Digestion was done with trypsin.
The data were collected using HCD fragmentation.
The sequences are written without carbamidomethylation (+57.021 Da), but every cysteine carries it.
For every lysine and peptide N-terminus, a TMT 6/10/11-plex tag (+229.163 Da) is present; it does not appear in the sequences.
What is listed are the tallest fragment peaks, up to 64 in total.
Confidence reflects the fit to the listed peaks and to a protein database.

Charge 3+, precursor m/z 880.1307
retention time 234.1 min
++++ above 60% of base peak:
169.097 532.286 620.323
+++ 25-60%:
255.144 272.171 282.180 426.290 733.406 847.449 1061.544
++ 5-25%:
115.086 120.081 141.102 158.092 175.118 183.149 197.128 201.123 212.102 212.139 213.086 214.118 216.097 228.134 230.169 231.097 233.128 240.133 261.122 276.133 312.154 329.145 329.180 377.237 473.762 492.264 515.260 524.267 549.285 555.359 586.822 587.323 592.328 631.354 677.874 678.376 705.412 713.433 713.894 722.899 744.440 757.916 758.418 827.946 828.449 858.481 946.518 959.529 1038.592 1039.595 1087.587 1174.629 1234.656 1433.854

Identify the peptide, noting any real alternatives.
FDGALNVDITEFQTNLVPYPR [99%]

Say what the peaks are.
mz,ion
175.118,y1 +R
272.171,y2 +P
532.286,y4 +PY
631.354,y5 +V
744.440,y6 +L
858.481,y7 +N
959.529,y8 +T
1087.587,y9 +Q
1234.656,y10 +F
377.237,b1 +F
492.264,b2 +D
549.285,b3 +G
620.323,b4 +A
733.406,b5 +L
847.449,b6 +N
946.518,b7 +V
1061.544,b8 +D
1174.629,b9 +I
158.092,y1-NH3
255.144,y2-NH3
515.260,y4-NH3
592.328,a4
705.412,a5
197.128,VP internal
213.086,TE-H2O internal
214.118,NV internal
216.097,TN internal
228.134,LN internal
231.097,TE internal
233.128,PY-CO internal
261.122,PY internal
276.133,FQ internal
329.145,NVD internal
329.180,TNL internal
120.081,immonium F
230.169,intact tag

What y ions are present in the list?
y1, y2, y4, y5, y6, y7, y8, y9 and y10.

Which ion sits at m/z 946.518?
That's b7 at m/z 946.518, in other words the first 7 residues (FDGALNV), charge 1+.

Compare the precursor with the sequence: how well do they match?
Calculation gives m/z 880.1287, hence an error of +2.3 ppm.

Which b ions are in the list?
b1, b2, b3, b4, b5, b6, b7, b8 and b9.